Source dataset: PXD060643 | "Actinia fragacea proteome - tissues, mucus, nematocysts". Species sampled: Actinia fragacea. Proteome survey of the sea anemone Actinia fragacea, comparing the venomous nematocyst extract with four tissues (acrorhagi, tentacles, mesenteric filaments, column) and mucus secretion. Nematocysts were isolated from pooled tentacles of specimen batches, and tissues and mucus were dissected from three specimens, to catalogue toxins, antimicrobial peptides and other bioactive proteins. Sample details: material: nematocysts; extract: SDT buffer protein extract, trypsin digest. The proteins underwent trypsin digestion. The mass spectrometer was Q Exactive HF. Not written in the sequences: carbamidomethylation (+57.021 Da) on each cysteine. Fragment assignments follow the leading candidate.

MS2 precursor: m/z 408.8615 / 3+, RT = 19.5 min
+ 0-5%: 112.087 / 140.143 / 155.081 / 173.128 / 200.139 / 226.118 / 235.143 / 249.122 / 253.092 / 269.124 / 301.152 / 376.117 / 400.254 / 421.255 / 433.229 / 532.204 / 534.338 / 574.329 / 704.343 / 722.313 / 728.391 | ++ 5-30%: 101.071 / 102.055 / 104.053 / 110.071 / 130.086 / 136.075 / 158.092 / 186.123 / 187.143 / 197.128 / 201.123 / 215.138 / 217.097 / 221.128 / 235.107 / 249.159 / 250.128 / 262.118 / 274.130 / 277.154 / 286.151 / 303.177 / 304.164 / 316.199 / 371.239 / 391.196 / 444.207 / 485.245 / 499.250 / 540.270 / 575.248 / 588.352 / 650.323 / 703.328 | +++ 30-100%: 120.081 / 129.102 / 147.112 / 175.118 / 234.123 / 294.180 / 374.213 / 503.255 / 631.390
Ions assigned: 101.07 = imm Q | 102.06 = imm E | 104.05 = imm M | 112.09 = imm R-NH3 | 120.08 = imm F | 158.09 = y1-NH3 | 175.12 = y1 | 200.14 = b2 | 286.15 = y2-NH3 | 303.18 = y2 | 374.21 = y3 | 376.12 = int EDM | 444.21 = b4 | 485.25 = y4-H2O | 503.26 = y4 | 575.25 = b5 | 650.32 = y5 | 722.31 = b6
Candidate: AKEDMFEAQR
Probability correct: 99%
Alternative assignments: -
Chemical formula: C51H81N15O18S
Monoisotopic mass: 1223.5605 Da
Error: +1.8 ppm
Matched intensity: 41%
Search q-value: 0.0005
From protein: Major antigen-like (LOC116302485, A0A6P8ILG1)
Precursor neutral mass: 1223.563 Da